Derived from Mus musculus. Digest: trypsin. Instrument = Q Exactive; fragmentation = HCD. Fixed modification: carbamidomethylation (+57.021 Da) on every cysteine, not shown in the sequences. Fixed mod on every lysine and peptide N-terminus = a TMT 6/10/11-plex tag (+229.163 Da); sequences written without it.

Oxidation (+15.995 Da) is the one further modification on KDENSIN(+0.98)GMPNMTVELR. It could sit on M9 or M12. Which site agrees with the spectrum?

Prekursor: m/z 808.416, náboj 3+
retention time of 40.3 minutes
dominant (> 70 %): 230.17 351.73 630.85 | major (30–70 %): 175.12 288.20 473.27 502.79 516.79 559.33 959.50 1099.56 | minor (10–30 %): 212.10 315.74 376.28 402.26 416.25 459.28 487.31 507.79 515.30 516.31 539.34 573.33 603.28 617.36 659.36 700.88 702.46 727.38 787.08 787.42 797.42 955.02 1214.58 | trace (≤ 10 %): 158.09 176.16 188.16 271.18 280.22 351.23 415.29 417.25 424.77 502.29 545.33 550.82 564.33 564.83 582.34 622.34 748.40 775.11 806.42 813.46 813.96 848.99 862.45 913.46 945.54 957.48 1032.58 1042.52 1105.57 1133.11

M9 carries the modification: KDENSIN(+0.98)GM(+15.99)PNMTVELR. y6 at 748.40, y7 at 862.45 and y8 at 959.50 will fit M9 but will not fit M12.

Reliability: confident
Matched peaks: 158.09 = y1-17, 175.12 = y1, 212.10 = internal PN, 230.17 = tag ion, 271.18 = y2-17, 288.20 = y2, 351.73 = b2^2, 416.25 = b3^2, 417.25 = y3, 473.27 = b4^2, 507.79 = b5-18^2, 516.31 = y4, 516.79 = b5^2, 564.33 = b6-18^2, 564.83 = b6-18^2 M+1, 573.33 = b6^2, 617.36 = y5, 622.34 = b7-17^2, 630.85 = b7^2, 659.36 = b8^2, 702.46 = b2, 748.40 = y6, 787.08 = precursor-64^3, 787.42 = precursor-64^3 M+1, 862.45 = y7, 945.54 = b4, 959.50 = y8, 1032.58 = b5, 1099.56 = y10-64, 1214.58 = y11-64